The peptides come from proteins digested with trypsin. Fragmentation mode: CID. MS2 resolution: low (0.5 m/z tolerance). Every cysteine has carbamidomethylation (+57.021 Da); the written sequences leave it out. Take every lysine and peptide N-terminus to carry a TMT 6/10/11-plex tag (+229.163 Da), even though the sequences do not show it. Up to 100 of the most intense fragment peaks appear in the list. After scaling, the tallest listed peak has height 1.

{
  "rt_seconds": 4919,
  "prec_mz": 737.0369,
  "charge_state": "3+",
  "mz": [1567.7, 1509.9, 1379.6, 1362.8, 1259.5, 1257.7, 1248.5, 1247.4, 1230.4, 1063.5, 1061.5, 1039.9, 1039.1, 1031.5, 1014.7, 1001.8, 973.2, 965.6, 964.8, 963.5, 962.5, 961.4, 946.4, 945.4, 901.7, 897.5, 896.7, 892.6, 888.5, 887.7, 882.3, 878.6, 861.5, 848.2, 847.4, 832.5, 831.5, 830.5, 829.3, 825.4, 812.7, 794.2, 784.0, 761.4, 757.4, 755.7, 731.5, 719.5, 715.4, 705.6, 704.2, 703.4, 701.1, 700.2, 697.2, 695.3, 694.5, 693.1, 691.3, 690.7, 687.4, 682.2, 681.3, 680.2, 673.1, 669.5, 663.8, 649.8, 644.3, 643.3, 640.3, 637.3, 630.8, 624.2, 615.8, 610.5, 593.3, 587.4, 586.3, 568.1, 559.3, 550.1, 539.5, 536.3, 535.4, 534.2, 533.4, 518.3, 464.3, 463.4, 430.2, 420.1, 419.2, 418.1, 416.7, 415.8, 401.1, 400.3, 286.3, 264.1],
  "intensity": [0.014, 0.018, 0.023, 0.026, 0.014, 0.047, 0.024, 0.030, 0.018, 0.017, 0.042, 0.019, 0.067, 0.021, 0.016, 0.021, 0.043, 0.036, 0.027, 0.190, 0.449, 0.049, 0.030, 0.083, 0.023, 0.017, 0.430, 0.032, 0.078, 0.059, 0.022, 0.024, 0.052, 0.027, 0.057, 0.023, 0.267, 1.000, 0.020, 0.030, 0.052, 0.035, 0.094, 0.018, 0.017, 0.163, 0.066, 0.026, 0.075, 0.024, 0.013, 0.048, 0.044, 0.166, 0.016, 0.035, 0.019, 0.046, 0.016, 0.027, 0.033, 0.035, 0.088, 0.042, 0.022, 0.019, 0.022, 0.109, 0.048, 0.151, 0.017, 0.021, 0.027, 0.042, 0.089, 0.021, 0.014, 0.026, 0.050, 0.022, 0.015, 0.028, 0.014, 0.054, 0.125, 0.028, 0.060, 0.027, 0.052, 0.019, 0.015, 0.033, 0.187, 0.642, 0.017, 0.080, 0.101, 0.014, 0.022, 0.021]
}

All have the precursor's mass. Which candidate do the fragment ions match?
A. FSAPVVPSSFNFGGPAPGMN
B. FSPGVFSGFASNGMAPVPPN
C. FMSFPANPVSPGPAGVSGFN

The answer is A, FSAPVVPSSFNFGGPAPGMN.

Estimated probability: 99%
Fragment annotation: b(6) = 830.5, y(4) = 418.1, b(16)^2 = 896.7, b(6)+i = 831.5, y(4)+i = 419.2, y(8) = 700.2, b(12)^2 = 755.7, y(7) = 643.3, b(3) = 535.4, y(4)-NH3 = 401.1, b(13)^2 = 784.0, b(10)-H2O^2 = 615.8, b(17)^2 = 945.4, b(19)^2 = 1039.1, b(5) = 731.5, y(9) = 847.4, b(3)+i = 536.3, b(2) = 464.3, y(6) = 586.3, y(10) = 961.4, a(5) = 703.4, y(7)+i = 644.3, y(8)+i = 701.1, y(9)+i = 848.2, b(11) = 1362.8, y(6)+i = 587.4, y(14) = 1379.6, y(2) = 264.1, b(12) = 1509.9